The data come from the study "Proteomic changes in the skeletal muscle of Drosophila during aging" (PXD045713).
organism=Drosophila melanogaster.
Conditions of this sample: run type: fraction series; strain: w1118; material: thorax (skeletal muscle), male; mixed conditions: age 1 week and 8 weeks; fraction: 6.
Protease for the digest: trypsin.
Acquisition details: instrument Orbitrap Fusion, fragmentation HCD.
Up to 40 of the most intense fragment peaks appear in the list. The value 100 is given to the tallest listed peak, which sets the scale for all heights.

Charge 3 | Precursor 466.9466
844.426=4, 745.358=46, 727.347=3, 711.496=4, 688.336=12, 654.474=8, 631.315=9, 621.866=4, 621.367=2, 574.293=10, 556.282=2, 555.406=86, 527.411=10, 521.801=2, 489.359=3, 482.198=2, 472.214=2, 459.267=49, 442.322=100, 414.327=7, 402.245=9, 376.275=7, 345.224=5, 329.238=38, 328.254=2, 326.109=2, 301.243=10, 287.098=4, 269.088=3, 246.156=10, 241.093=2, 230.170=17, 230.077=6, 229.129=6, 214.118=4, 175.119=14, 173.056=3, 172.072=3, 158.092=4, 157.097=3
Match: (tmt)-VLIVGGGDGGVAR
Match probability: 0.99
Mods: a TMT 6/10/11-plex tag on the N-terminus; Calculated mass: 1397.8194 Da; Precursor error: -1.0 ppm; Backbone bonds with an ion: 12 of 12; Precursor neutral mass: 1397.818 Da; Residues the ladder does not order: none
Matched peaks: 175.119 = y1 +R | 246.156 = y2 +A | 345.224 = y3 +V | 402.245 = y4 +G | 459.267 = y5 +G | 574.293 = y6 +D | 631.315 = y7 +G | 688.336 = y8 +G | 745.358 = y9 +G | 844.426 = y10 +V | 329.238 = b1 +(tmt)-V | 442.322 = b2 +L | 555.406 = b3 +I | 654.474 = b4 +V | 711.496 = b5 +G | 158.092 = y1-NH3 | 229.129 = y2-NH3 | 556.282 = y6-H2O | 727.347 = y9-H2O | 301.243 = a1 | 414.327 = a2 | 527.411 = a3 | 157.097 = int. VG | 172.072 = int. GGG | 173.056 = int. GD | 214.118 = int. VGG | 230.077 = int. GGD | 287.098 = int. GGGD | 230.170 = cleaved tag